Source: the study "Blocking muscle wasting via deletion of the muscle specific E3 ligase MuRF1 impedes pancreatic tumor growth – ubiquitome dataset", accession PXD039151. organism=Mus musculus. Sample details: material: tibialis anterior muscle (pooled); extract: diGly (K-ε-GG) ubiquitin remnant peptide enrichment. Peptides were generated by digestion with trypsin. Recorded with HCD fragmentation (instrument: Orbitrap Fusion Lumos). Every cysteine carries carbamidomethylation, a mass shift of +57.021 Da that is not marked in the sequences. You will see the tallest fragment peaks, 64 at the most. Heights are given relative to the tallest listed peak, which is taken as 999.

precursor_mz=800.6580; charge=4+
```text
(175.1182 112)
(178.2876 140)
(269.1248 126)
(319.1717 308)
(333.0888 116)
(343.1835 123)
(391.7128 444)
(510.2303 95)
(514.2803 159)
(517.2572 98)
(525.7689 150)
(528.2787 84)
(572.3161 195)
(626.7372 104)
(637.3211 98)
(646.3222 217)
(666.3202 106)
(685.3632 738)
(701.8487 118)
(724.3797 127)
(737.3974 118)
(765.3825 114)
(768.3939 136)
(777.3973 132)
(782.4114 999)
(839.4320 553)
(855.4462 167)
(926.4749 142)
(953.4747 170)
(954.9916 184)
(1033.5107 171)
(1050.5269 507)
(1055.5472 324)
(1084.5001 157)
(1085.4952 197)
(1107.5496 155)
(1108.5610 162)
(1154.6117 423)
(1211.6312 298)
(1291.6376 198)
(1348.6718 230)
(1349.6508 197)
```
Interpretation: GTKGP(ox)KGENGIVGPTGSVGAAGPSGPNGPP(ox)GPVGSR
Assignment confidence: speculative
Assignments:
175.12,y1
319.17,y3
572.32,y6
685.36,y7
343.18,y7²⁺
782.41,y8
391.71,y8²⁺
839.43,y9
953.47,y10
1050.53,y11
525.77,y11²⁺
1107.55,y12
1291.64,y14
646.32,y14²⁺
1348.67,y15
1055.55,b11
528.28,b11²⁺
1154.61,b12
1211.63,b13
777.40,b17²⁺
855.45,b19²⁺
926.47,b21²⁺
954.99,b22²⁺
765.38,y8-NH3
1033.51,y11-NH3
517.26,y11-NH3²⁺
637.32,y14-H2O²⁺
666.32,y15-NH3²⁺
701.85,y16-NH3²⁺
768.39,b17-H2O²⁺
269.12,internal GPN
510.23,internal PSGPNG
1108.56,y12 13C